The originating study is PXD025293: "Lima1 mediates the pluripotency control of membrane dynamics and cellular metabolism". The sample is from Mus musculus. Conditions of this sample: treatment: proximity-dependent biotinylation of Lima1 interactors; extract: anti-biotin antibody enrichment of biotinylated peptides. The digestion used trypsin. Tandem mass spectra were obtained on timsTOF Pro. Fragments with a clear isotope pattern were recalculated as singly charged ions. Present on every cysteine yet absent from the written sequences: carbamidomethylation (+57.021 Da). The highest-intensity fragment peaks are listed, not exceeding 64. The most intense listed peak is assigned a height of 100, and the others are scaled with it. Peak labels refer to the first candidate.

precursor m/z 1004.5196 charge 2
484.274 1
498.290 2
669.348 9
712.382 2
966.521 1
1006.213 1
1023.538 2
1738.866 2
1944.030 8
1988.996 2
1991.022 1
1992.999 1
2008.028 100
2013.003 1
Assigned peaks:
669.348 → y5
966.521 → y8 +PSI
1023.538 → y9 +G
1738.866 → y15
498.290 → b5
712.382 → b7 +VD
2008.028 → p
Assignment: VGILDVDLCGPSIPHM[Oxidation]LR
How sure: fairly high, 90%
Chemical formula: C87H146N24O26S2
Theoretical neutral mass: 2007.0282 Da
Error: -1.7 ppm
Explained intensity: 88%
Backbone bonds with an ion: 6 of 17
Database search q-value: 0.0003
Source protein: Cytosolic Fe-S cluster assembly factor NUBP2 (Nubp2, Q9R061)
Protein's organism: Mus musculus
Neutral mass: 2007.025 Da